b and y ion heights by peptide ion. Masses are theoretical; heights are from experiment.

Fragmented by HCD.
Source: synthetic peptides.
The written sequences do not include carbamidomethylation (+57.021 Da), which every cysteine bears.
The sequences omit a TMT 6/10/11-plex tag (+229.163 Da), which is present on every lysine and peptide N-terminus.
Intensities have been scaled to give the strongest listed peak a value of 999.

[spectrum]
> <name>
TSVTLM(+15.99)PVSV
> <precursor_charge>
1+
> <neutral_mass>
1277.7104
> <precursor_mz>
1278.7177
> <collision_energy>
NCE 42
205.118 | 40 y2
331.218 | 370 b1
401.239 | 30 y4
418.250 | 829 b2
517.318 | 699 b3
618.366 | 999 b4
731.450 | 250 b5
878.485 | 10 b6

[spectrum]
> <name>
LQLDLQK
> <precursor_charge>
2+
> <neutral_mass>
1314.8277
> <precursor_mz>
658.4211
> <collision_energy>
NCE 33
343.254 | 999 b1
376.276 | 639 y1
471.313 | 559 b2
504.334 | 290 y2
584.397 | 240 b3
617.418 | 849 y3
699.424 | 769 b4
732.445 | 250 y4
812.508 | 100 b5
845.529 | 170 y5
940.567 | 100 b6
973.588 | 230 y6

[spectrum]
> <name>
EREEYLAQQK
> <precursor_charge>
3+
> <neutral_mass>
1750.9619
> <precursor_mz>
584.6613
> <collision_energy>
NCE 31
316.700 | 40 y3²⁺
322.682 | 160 b3²⁺
352.219 | 40 y4²⁺
376.276 | 679 y1
387.203 | 519 b4²⁺
408.761 | 40 y5²⁺
468.735 | 280 b5²⁺
504.334 | 999 y2
525.277 | 759 b6²⁺
560.795 | 959 b7²⁺
624.825 | 919 b8²⁺
632.393 | 719 y3
688.854 | 400 b9²⁺
697.385 | 160 y9²⁺
703.430 | 679 y4
773.399 | 80 b4
816.514 | 80 y5
936.462 | 80 b5
979.577 | 200 y6
1049.547 | 160 b6
1108.620 | 40 y7
1120.584 | 240 b7
1248.642 | 120 b8

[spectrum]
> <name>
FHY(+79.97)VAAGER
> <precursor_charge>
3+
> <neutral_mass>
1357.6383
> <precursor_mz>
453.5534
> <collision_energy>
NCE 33
175.119 | 250 y1
257.652 | 390 b2²⁺
304.162 | 30 y2
361.183 | 170 y3
377.239 | 240 b1
379.167 | 999 b3²⁺
428.701 | 340 b4²⁺
432.220 | 380 y4
464.220 | 180 b5²⁺
491.711 | 60 y8²⁺
499.739 | 30 b6²⁺
503.257 | 809 y5
514.298 | 729 b2
528.249 | 30 b7²⁺
602.326 | 330 y6
757.327 | 70 b3
845.355 | 150 y7

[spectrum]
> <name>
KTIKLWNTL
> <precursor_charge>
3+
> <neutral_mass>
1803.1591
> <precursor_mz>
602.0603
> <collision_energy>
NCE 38
132.102 | 182 y1
233.150 | 454 y2
294.218 | 363 b1²⁺
344.742 | 424 b2²⁺
347.193 | 91 y3
401.284 | 333 b3²⁺
533.272 | 30 y4
579.913 | 999 b4²⁺
636.455 | 817 b5²⁺
688.476 | 91 b2
729.494 | 363 b6²⁺
786.516 | 666 b7²⁺
837.039 | 61 b8²⁺
1003.614 | 182 y6
1217.745 | 121 y8

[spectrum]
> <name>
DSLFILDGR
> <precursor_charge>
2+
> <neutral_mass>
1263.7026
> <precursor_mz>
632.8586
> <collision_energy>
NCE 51
175.119 | 250 y1
232.140 | 999 y2
345.197 | 360 b1
347.167 | 40 y3
432.229 | 609 b2
460.251 | 20 y4
545.313 | 500 b3
573.336 | 10 y5
692.382 | 190 b4
920.520 | 20 y8

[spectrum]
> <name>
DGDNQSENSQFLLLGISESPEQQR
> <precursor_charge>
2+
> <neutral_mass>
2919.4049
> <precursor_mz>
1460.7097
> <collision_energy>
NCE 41
175.119 | 300 y1
303.178 | 90 y2
345.197 | 430 b1
402.219 | 100 b2
431.236 | 300 y3
517.246 | 999 b3
560.279 | 40 y4
631.289 | 380 b4
657.331 | 350 y5
744.363 | 549 y6
759.347 | 410 b5
846.379 | 220 b6
873.406 | 80 y7
960.438 | 240 y8
975.422 | 230 b7
1073.522 | 90 y9
1089.465 | 220 b8
1130.544 | 340 y10
1176.497 | 140 b9
1243.628 | 220 y11
1304.555 | 170 b10
1356.712 | 140 y12
1451.624 | 110 b11
1469.796 | 80 y13
1564.708 | 50 b12
1616.864 | 40 y14
1831.955 | 20 y16

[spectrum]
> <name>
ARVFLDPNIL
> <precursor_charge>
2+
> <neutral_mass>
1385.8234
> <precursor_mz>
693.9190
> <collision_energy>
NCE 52
132.102 | 111 y1
245.186 | 22 y2
301.207 | 577 b1
408.768 | 200 b5²⁺
457.308 | 511 b2
466.282 | 999 b6²⁺
514.808 | 44 b7²⁺
556.377 | 133 b3
703.445 | 311 b4
816.529 | 155 b5
931.556 | 488 b6

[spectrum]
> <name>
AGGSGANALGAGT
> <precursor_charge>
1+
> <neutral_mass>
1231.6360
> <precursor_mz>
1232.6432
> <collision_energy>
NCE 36
301.207 | 230 b1
358.229 | 130 b2
415.250 | 140 b3
502.282 | 190 b4
559.304 | 290 b5
630.341 | 290 b6
744.384 | 999 b7
815.421 | 619 b8
928.505 | 230 b9
985.526 | 220 b10
1056.564 | 70 b11
1113.585 | 30 b12

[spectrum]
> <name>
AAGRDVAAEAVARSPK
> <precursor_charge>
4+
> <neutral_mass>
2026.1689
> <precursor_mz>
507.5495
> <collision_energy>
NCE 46
237.168 | 130 y2²⁺
280.684 | 10 y3²⁺
293.187 | 140 b4²⁺
301.207 | 210 b1
350.701 | 420 b5²⁺
358.734 | 20 y4²⁺
372.244 | 220 b2
376.276 | 529 y1
394.253 | 50 y5²⁺
400.235 | 70 b6²⁺
429.266 | 210 b3
435.753 | 150 b7²⁺
443.787 | 50 y6²⁺
471.272 | 300 b8²⁺
473.328 | 699 y2
479.306 | 210 y7²⁺
489.946 | 40 b13³⁺
518.956 | 10 b14³⁺
535.793 | 999 b9²⁺
543.827 | 100 y8²⁺
560.361 | 300 y3
571.312 | 589 b10²⁺
576.330 | 20 y15³⁺
579.346 | 160 y9²⁺
585.367 | 20 b4
614.864 | 200 y10²⁺
620.846 | 170 b11²⁺
656.365 | 100 b12²⁺
664.398 | 70 y11²⁺
721.912 | 50 y12²⁺
799.462 | 40 b6
828.473 | 20 y14²⁺
870.500 | 30 b7
941.537 | 30 b8
1070.579 | 100 b9
1141.616 | 50 b10

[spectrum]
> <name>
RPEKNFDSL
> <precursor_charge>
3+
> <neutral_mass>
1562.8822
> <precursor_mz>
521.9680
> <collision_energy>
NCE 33
132.102 | 749 y1
193.639 | 500 b1²⁺
219.134 | 999 y2
306.687 | 250 b3²⁺
589.816 | 250 y8²⁺
673.385 | 999 b7²⁺
716.901 | 500 b8²⁺